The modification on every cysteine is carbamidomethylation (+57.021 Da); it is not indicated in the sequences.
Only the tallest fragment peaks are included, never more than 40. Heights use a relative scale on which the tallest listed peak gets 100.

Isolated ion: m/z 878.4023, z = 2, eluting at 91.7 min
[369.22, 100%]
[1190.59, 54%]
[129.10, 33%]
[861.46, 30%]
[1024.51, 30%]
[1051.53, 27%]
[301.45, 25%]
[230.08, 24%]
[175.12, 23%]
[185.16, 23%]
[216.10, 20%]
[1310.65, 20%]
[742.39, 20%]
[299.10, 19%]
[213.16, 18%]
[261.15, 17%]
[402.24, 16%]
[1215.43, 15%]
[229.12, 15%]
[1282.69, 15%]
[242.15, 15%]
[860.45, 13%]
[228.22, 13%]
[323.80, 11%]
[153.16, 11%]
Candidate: DNSENTAYLQMNSLR (confidence 90%)
Molecular formula: C71H114N22O28S; Monoisotopic mass: 1754.7894 Da; Mass error: +0.4 ppm; Share of listed intensity explained: 24%; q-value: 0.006; Protein: IgG heavy chain (IGHG, L8B180); Protein positions: 92-106; Observed mass: 1754.790 Da; Residues the ladder does not order: D1-N2, S3-E4, N5-A7, L9-L14
Annotation: y1 = 175.12, y7 = 861.46, y8 = 1024.51, y11 = 1310.65, b2 = 230.08, b3-H2O = 299.10

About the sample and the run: This sample is of Sus scrofa domesticus origin. The proteins had been digested by trypsin. The measurements used Q Exactive HF as the mass spectrometer and HCD for fragmentation.